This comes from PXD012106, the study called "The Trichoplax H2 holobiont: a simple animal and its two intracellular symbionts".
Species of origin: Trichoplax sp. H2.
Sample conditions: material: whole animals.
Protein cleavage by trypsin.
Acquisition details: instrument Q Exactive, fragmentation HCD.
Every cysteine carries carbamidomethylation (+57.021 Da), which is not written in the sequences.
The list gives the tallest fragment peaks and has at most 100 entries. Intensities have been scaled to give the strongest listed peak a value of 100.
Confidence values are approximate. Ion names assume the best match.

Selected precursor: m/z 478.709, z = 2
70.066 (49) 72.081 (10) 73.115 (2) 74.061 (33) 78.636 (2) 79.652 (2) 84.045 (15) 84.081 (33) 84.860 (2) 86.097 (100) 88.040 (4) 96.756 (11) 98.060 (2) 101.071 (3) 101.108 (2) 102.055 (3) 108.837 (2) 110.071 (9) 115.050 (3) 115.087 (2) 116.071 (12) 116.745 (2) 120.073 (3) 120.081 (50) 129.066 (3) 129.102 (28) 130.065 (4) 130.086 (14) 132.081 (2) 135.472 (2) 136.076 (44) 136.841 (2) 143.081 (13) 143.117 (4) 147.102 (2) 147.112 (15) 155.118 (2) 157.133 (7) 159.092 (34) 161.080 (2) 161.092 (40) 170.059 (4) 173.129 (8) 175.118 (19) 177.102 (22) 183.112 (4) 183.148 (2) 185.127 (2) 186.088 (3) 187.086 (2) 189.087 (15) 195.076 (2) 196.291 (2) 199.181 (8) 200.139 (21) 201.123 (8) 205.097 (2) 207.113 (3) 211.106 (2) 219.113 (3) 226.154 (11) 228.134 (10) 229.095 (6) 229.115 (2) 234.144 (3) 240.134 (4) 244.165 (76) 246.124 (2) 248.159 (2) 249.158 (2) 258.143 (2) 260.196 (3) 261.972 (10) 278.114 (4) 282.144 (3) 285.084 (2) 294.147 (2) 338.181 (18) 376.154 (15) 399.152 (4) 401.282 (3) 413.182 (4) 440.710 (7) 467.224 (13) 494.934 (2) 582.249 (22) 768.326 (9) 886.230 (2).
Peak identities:
m/z 175.118: y(1)
m/z 338.181: y(2)
m/z 467.224: y(3)
m/z 582.249: y(4)
m/z 768.326: y(5)
m/z 189.087: b(2)
m/z 376.154: y(5)-NH3(2+)
m/z 74.061: a(1)
m/z 161.092: a(2)
m/z 84.045: immonium E-H2O
m/z 88.040: immonium D
m/z 102.055: immonium E
m/z 136.076: immonium Y
m/z 159.092: immonium W
Sequences that fit:
- TSWDEYR, 0.99
Molecular formula: C42H57N11O15 | Matched intensity: 30% | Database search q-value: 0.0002 | Order taken from the database: T1-S2